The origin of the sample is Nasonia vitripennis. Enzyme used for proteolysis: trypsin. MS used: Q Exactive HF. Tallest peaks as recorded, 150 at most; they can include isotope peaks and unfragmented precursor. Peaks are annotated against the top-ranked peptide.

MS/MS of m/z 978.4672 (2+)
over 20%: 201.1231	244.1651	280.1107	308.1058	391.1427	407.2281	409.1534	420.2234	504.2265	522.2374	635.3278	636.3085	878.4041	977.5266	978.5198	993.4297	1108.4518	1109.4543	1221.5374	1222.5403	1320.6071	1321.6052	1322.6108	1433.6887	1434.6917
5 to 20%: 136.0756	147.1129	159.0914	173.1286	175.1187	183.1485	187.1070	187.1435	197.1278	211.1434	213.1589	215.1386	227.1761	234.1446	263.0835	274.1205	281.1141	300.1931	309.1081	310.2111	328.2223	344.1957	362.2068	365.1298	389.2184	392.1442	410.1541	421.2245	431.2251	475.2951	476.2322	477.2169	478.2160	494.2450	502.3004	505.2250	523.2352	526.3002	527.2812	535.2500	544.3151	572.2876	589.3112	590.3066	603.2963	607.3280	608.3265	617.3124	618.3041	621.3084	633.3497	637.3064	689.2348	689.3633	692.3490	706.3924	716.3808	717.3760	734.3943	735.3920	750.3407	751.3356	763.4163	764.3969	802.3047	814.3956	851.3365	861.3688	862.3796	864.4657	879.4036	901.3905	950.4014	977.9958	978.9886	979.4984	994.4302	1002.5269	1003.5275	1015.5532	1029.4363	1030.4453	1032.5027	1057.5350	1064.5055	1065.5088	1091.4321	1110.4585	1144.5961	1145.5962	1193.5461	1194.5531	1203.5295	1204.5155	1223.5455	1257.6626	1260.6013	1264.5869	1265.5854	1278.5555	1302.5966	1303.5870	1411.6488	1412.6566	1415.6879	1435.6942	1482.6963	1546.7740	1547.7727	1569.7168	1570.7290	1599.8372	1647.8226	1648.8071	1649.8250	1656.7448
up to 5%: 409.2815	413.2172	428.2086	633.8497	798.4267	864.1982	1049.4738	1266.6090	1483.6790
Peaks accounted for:
147.1129,y1
234.1446,y2
420.2234,y3
535.2500,y4
750.3407,y6
878.4041,y7
993.4297,y8
1108.4518,y9
1221.5374,y10
1320.6071,y11
1433.6887,y12
1546.7740,y13
1647.8226,y14
308.1058,b2
409.1534,b3
522.2374,b4
635.3278,b5
734.3943,b6
861.3688,y7-NH3
1091.4321,y9-NH3
1203.5295,y10-H2O
1204.5155,y10-NH3
1303.5870,y11-NH3
1415.6879,y12-H2O
391.1427,b3-H2O
504.2265,b4-H2O
617.3124,b5-H2O
716.3808,b6-H2O
1302.5966,b11-NH3
280.1107,a2
494.2450,a4
607.3280,a5
187.1435,int TL-CO
197.1278,int TL-H2O
213.1589,int LV
215.1386,int TL
227.1761,int LL
274.1205,int WS
310.2111,int TLL-H2O
328.2223,int TLL
344.1957,int FTL-H2O
362.2068,int FTL
159.0914,immonium W
281.1141,a2 13C
309.1081,b2 13C
392.1442,b3-H2O 13C
410.1541,b3 13C
421.2245,y3 13C
505.2250,b4-H2O 13C
608.3265,a5 13C
735.3920,b6 13C
862.3796,y7-NH3 13C
879.4036,y7 13C
994.4302,y8 13C
1109.4543,y9 13C
1110.4585,y9 13C2
1222.5403,y10 13C
1223.5455,y10 13C2
1321.6052,y11 13C
1322.6108,y11 13C2
1434.6917,y12 13C
1435.6942,y12 13C2
1547.7727,y13 13C
Candidate: C(+57.02)FTLLVIDDQNTDWSK at M+1
Chance of being right: 90%
Other contenders: nothing close
Modifications: carbamidomethylation on C1 | Molecular formula: C86H131N21O29S | Share of listed intensity explained: 65% | Precursor neutral mass: 1954.920 Da (M+1 peak) | Order taken from the database: C1-F2, N11-T12
Probable second peptide in the scan: SLVSSAFAEADDGWIYPK [z=2] - b2 201.1231, y2 244.1651, b3 300.1931, y3 407.2281, y5 706.3924, y6 763.4163, y9 1064.5055, y10 1193.5461, y11 1264.5869, y12 1411.6488, y13 1482.6963, y14 1569.7168, y15 1656.7448